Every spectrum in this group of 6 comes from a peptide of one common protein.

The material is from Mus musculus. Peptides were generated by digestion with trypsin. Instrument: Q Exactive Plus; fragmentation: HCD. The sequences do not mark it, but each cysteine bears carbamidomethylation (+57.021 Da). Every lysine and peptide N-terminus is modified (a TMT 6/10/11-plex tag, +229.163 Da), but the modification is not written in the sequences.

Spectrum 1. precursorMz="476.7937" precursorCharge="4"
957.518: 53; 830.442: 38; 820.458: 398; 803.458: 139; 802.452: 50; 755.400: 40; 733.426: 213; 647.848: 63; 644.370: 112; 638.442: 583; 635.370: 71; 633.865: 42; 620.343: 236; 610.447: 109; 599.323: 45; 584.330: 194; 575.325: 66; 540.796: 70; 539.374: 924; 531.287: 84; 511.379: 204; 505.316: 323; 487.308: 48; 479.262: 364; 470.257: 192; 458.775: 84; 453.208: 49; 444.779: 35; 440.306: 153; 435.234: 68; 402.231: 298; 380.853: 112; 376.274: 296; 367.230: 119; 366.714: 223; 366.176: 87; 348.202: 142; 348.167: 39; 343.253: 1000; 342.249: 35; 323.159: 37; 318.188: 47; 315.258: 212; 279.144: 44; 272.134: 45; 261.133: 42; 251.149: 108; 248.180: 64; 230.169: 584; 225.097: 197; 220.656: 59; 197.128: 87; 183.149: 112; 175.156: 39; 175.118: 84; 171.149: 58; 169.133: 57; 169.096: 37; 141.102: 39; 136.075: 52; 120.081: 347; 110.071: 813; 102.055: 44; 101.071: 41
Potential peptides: {"LPVVVPLHSLDEK": "99%"}
Annotation: 376.27 = y_1+ +K; 505.32 = y_2+ +E; 620.34 = y_3+ +D; 733.43 = y_4+ +L; 820.46 = y_5+ +S; 957.52 = y_6+ +H; 479.26 = y_6++; 584.33 = y_8++ +PL; 633.87 = y_9++ +V; 343.25 = b_1+ +L; 440.31 = b_2+ +P; 539.37 = b_3+ +V; 638.44 = b_4+ +V; 487.31 = y_2-H2O+; 802.45 = y_5-H2O+; 470.26 = y_6-H2O++; 575.33 = y_8-H2O++; 315.26 = a_1+; 511.38 = a_3+; 610.45 = a_4+; 169.13 = internal PV-CO; 197.13 = internal PV; 225.10 = internal HS; 251.15 = internal LH; 348.20 = internal PLH; 435.23 = internal PLHS; 453.21 = internal HSLD; 102.06 = Imm-E; 110.07 = Imm-H; 230.17 = intact tag

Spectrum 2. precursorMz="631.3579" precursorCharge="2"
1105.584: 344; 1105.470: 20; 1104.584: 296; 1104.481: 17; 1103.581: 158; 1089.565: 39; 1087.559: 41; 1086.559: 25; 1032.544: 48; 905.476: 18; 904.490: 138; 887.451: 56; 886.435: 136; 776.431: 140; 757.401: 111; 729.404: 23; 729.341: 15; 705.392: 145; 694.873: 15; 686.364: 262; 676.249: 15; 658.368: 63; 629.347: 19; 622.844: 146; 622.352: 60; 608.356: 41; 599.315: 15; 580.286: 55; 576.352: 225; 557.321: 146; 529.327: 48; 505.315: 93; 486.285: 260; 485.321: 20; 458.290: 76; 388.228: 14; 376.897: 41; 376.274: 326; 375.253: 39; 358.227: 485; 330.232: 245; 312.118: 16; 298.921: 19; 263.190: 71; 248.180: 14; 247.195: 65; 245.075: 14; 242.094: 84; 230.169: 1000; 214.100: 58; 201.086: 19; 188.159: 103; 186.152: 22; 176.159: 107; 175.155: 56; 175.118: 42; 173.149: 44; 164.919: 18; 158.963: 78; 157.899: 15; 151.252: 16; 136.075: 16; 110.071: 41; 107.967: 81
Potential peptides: {"QQAEAEK": "99%"}
Annotation: 376.27 = y_1+ +K; 505.32 = y_2+ +E; 576.35 = y_3+ +A; 705.39 = y_4+ +E; 776.43 = y_5+ +A; 904.49 = y_6+ +Q; 358.23 = b_1+ +Q; 486.29 = b_2+ +Q; 557.32 = b_3+ +A; 686.36 = b_4+ +E; 757.40 = b_5+ +A; 886.44 = b_6+ +E; 330.23 = a_1+; 458.29 = a_2+; 529.33 = a_3+; 658.37 = a_4+; 729.40 = a_5+; 622.35 = prec-H2O++; 622.84 = prec-NH3++; 201.09 = internal AE; 230.17 = intact tag

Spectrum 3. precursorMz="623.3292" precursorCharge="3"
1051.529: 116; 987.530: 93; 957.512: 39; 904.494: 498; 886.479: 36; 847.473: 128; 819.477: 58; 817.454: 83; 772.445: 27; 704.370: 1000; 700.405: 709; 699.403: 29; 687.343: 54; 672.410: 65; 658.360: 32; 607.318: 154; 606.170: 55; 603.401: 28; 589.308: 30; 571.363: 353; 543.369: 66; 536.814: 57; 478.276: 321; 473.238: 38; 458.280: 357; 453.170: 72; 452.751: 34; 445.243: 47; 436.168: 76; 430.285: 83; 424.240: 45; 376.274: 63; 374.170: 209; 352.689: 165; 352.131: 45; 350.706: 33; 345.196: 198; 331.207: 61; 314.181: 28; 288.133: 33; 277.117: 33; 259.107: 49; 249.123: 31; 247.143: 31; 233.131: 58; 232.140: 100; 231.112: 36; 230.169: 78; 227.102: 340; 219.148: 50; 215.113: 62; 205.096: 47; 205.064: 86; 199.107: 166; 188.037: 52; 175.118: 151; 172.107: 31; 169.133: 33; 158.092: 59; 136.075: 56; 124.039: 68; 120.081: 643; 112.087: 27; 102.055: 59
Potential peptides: {"DLIEFGM(+15.99)IPEFVGR": "99%"}
Annotation: 175.12 = y_1+ +R; 232.14 = y_2+ +G; 331.21 = y_3+ +V; 478.28 = y_4+ +F; 607.32 = y_5+ +E; 704.37 = y_6+ +P; 352.69 = y_6++; 817.45 = y_7+ +I; 345.20 = b_1+ +D; 458.28 = b_2+ +L; 571.36 = b_3+ +I; 700.41 = b_4+ +E; 847.47 = b_5+ +F; 904.49 = b_6+ +G; 1051.53 = b_7+ +M(+15.99); 158.09 = y_1-NH3+; 215.11 = y_2-NH3+; 314.18 = y_3-NH3+; 589.31 = y_5-H2O+; 687.34 = y_6-NH3+; 957.51 = y_9-CH4SO+; 886.48 = b_6-H2O+; 987.53 = b_7-CH4SO+; 430.29 = a_2+; 543.37 = a_3+; 672.41 = a_4+; 819.48 = a_5+; 199.11 = internal PE-CO; 205.06 = internal GM(+15.99); 205.10 = internal FG; 219.15 = internal FV-CO; 227.10 = internal PE; 247.14 = internal FV; 249.12 = internal EF-CO; 259.11 = internal EF-H2O; 277.12 = internal EF; 352.13 = internal FGM(+15.99); 374.17 = internal PEF; 473.24 = internal PEFV; 102.06 = Imm-E; 112.09 = Imm-R-NH3; 120.08 = Imm-F; 230.17 = intact tag

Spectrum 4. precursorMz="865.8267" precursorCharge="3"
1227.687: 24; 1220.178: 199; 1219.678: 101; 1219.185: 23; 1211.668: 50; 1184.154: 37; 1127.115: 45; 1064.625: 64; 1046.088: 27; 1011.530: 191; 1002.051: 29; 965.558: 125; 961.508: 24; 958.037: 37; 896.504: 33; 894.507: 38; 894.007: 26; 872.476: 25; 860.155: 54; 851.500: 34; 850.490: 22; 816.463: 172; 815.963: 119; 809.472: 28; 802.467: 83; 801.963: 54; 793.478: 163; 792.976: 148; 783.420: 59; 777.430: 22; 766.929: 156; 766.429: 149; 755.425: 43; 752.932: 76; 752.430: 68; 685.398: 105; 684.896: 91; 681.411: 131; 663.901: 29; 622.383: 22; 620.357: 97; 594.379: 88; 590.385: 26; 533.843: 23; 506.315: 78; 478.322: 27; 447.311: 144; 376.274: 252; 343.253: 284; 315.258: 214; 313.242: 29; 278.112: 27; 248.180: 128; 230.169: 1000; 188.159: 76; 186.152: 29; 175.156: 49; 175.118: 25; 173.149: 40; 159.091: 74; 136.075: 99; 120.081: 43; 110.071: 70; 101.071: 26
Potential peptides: {"IYNYLDKYVVGQSFAK": "99%"}
Annotation: 376.27 = y_1+ +K; 447.31 = y_2+ +A; 594.38 = y_3+ +F; 681.41 = y_4+ +S; 809.47 = y_5+ +Q; 965.56 = y_7+ +VG; 1064.63 = y_8+ +V; 1227.69 = y_9+ +Y; 792.98 = y_10++ +K; 850.49 = y_11++ +D; 1127.12 = y_15++; 343.25 = b_1+ +I; 506.32 = b_2+ +Y; 620.36 = b_3+ +N; 783.42 = b_4+ +Y; 896.50 = b_5+ +L; 1011.53 = b_6+ +D; 684.90 = b_7++ +K; 766.43 = b_8++ +Y; 815.96 = b_9++ +V; 894.01 = b_11++ +VG; 958.04 = b_12++ +Q; 315.26 = a_1+; 478.32 = a_2+; 755.43 = a_4+; 860.16 = prec-NH3+++; 278.11 = internal YN; 101.07 = Imm-Q; 120.08 = Imm-F; 136.08 = Imm-Y; 230.17 = intact tag; 685.40 = b_7++ iso1; 766.93 = b_8++ iso1; 793.48 = y_10++ iso1; 816.46 = b_9++ iso1; 894.51 = b_11++ iso1

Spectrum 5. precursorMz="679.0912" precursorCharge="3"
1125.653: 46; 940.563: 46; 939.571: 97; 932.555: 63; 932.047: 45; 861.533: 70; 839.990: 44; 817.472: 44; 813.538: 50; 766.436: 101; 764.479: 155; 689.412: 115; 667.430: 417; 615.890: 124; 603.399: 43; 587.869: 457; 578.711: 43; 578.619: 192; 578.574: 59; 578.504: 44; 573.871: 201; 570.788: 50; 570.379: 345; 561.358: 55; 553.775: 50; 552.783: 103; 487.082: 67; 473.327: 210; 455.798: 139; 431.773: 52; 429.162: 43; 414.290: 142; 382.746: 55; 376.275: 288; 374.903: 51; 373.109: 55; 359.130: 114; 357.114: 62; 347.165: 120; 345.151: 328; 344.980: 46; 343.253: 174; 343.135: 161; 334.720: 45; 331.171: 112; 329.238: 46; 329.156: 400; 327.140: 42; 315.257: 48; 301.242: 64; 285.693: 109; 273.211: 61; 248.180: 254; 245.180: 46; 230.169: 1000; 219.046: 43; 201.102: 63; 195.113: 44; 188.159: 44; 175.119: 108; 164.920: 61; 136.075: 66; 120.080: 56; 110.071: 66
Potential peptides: {"LAFQQKPPPPPK": "99%"}
Annotation: 376.28 = y_1+ +K; 473.33 = y_2+ +P; 570.38 = y_3+ +P; 285.69 = y_3++; 667.43 = y_4+ +P; 764.48 = y_5+ +P; 382.75 = y_5++; 861.53 = y_6+ +P; 343.25 = b_1+ +L; 414.29 = b_2+ +A; 561.36 = b_3+ +F; 689.41 = b_4+ +Q; 817.47 = b_5+ +Q; 587.87 = b_6++ +K; 315.26 = a_1+; 120.08 = Imm-F; 230.17 = intact tag

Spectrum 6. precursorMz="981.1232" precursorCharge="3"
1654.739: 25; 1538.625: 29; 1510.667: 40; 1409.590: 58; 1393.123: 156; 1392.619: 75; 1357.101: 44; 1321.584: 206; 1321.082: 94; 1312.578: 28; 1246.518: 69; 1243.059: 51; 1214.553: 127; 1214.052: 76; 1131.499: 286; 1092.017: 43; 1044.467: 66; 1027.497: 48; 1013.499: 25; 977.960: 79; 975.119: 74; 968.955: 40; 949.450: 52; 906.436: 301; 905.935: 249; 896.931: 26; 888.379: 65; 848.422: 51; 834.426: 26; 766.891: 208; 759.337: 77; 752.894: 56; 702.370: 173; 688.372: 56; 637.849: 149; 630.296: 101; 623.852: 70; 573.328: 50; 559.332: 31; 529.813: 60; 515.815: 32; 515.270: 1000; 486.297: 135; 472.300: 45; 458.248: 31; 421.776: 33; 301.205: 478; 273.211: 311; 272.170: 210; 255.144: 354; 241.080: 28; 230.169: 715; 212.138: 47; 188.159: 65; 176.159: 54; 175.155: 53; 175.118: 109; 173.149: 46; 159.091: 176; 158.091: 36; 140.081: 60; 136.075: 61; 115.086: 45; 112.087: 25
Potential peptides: {"APSKESSEEEYDSGVEEDGWPR": "99%"}
Annotation: 175.12 = y_1+ +R; 272.17 = y_2+ +P; 458.25 = y_3+ +W; 515.27 = y_4+ +G; 630.30 = y_5+ +D; 759.34 = y_6+ +E; 888.38 = y_7+ +E; 1044.47 = y_9+ +GV; 1131.50 = y_10+ +S; 1246.52 = y_11+ +D; 1409.59 = y_12+ +Y; 1538.63 = y_13+ +E; 1321.08 = y_21++; 301.21 = b_1+ +A; 421.78 = b_4++ +PSK; 486.30 = b_5++ +E; 529.81 = b_6++ +S; 573.33 = b_7++ +S; 637.85 = b_8++ +E; 702.37 = b_9++ +E; 766.89 = b_10++ +E; 848.42 = b_11++ +Y; 905.94 = b_12++ +D; 949.45 = b_13++ +S; 977.96 = b_14++ +G; 1027.50 = b_15++ +V; 1092.02 = b_16++ +E; 1214.05 = b_18++ +ED; 158.09 = y_1-NH3+; 255.14 = y_2-NH3+; 1312.58 = y_21-NH3++; 896.93 = b_12-H2O++; 968.96 = b_14-H2O++; 273.21 = a_1+; 975.12 = prec-H2O+++; 112.09 = Imm-R-NH3; 136.08 = Imm-Y; 159.09 = Imm-W; 230.17 = intact tag; 906.44 = b_12++ iso1; 1214.55 = b_18++ iso1; 1321.58 = y_21++ iso1

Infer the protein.
ATP-dependent clpX-like chaperone, mitochondrial (Clpx, Q9JHS4).

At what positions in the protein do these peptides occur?
LAFQQKPPPPPK (160-171), IYNYLDKYVVGQSFAK (173-188), QQAEAEK (212-218), DLIEFGMIPEFVGR (487-500), LPVVVPLHSLDEK (501-513), APSKESSEEEYDSGVEEDGWPR (606-627).

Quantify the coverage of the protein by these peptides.
13% (84 of 634 residues).